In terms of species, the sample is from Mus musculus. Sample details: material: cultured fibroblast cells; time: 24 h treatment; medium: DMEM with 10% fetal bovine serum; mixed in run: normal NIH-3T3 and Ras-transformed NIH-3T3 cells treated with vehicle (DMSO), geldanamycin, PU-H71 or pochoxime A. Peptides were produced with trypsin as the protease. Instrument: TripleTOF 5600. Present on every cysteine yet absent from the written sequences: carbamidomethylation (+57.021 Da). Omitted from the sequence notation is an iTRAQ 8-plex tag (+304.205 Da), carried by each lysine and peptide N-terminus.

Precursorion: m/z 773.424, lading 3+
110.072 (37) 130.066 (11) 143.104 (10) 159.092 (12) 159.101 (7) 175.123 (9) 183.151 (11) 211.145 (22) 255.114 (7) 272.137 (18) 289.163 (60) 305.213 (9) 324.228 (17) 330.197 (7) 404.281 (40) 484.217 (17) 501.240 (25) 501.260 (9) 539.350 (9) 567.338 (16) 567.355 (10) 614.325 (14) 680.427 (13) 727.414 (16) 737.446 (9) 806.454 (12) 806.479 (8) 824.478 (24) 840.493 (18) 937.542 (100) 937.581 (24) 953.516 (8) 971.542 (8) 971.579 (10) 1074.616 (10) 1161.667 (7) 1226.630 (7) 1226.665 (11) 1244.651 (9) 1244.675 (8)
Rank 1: VYIGSFWSHPLLIPDNR [near certain, 99%]
Mods: only the fixed ones | Calculated monoisotopic mass: 2317.2526 Da | Neutral mass: 2317.250 Da | Stretches of unproven order: W7-S8, P14-D15, N16-R17
What each peak is: imm. H = 110.072; imm. W = 159.092; int. PL = 211.145; y(2)-NH3 = 272.137; y(2) = 289.163; tag ion = 305.213; int. PLL = 324.228; b(1) = 404.281; y(4)-NH3 = 484.217; y(4) = 501.240; a(2) = 539.350; b(2) = 567.338; y(5) = 614.325; b(3) = 680.427; y(6) = 727.414; b(4) = 737.446; b(5)-H2O = 806.479; b(5) = 824.478; y(7) = 840.493; y(8) = 937.542; b(6) = 971.542; y(9) = 1074.616; b(8)-H2O = 1226.665; b(8) = 1244.651